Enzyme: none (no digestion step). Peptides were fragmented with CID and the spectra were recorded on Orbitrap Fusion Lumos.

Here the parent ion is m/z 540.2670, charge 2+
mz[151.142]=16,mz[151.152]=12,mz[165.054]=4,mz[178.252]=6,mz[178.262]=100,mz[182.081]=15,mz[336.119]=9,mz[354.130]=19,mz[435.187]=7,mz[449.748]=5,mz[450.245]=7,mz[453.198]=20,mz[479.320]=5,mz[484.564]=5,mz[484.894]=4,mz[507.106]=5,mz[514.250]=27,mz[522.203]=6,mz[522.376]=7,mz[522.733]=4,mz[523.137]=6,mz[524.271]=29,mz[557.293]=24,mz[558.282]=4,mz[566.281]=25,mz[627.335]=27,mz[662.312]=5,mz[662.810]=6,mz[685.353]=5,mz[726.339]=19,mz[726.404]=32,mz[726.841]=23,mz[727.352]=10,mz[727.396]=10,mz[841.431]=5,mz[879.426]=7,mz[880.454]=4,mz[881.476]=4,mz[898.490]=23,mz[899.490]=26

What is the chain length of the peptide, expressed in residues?
It contains 10 residues.

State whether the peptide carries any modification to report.
No modification to report.

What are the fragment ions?
182.08 = y1 | 336.12 = y3-H2O | 354.13 = y3 | 435.19 = y4-H2O | 453.20 = y4 | 514.25 = b5 | 566.28 = y5 | 627.34 = b6 | 726.40 = b7 | 841.43 = b8

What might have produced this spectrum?
EVADVLVDGY - confident, 99%